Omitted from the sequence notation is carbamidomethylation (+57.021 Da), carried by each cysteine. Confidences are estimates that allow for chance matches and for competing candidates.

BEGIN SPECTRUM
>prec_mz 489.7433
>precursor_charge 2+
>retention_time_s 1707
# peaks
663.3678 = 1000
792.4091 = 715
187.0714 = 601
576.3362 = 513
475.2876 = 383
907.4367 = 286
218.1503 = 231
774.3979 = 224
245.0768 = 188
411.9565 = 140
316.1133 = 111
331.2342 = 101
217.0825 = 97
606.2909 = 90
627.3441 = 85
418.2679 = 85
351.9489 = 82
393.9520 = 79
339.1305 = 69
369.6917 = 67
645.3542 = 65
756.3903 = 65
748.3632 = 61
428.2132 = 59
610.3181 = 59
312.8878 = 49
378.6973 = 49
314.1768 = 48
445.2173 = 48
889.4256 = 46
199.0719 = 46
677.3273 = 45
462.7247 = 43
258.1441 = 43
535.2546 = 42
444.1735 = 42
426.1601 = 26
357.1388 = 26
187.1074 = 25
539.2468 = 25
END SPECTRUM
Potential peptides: {"ADESTGSIAK": "99%"}
PTMs: none
Mass error: +5.6 ppm
Intensity explained: 79%
Measured neutral mass: 977.472 Da
Stretches of unproven order: A9-K10
Interpreted peaks: 663.3678: y7 | 792.4091: y8 | 187.0714: b2 | 576.3362: y6 | 475.2876: y5 | 907.4367: y9 | 218.1503: y2 | 774.3979: y8-H2O | 245.0768: int DE | 316.1133: b3 | 331.2342: y3 | 217.0825: int ES | 418.2679: y4 | 645.3542: y7-H2O | 445.2173: y9-H2O^2 | 889.4256: y9-H2O | 199.0719: int ES-H2O | 258.1441: int GSI

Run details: Biological source: Homo sapiens. Conditions of this sample: run type: fraction series; material: cell lysate tryptic digest; method: 2D SCX-RP UHPLC-MS/MS, short gradients; fraction: SCX flow-through. Fragmentation | HCD.